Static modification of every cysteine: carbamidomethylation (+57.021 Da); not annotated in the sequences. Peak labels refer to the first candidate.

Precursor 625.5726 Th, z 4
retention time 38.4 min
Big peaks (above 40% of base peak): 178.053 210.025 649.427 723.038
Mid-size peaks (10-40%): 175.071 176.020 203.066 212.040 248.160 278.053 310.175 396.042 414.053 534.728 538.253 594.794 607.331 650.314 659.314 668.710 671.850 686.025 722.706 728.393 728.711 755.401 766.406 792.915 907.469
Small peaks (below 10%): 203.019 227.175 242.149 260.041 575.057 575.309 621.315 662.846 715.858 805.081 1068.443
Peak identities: 175.07 a2, 203.07 b2, 248.16 y2, 575.06 y19⁴⁺, 575.31 y19⁴⁺+i, 607.33 y10²⁺, 621.32 p-NH3⁴⁺, 662.85 y11-H2O²⁺, 671.85 y11²⁺, 686.03 y17³⁺, 728.39 y12²⁺, 728.71 y18³⁺, 755.40 y6, 766.41 y19³⁺, 792.92 y13²⁺, 907.47 y15²⁺
Interpretation: SDLQNKTQELETTQKHLQETK
Confidence: confident, 99%
Could also be: none
Mods: none
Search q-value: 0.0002
Protein: Kinesin-like protein KIF11 (KIF11, P52732)
Position in protein: 452-472
Observed mass: 2498.261 Da

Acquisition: Taxonomy: Homo sapiens. Recorded for this sample: strain: HEK-293T; material: cells. The peptides result from digestion with trypsin. Acquisition details: instrument Q Exactive, fragmentation HCD.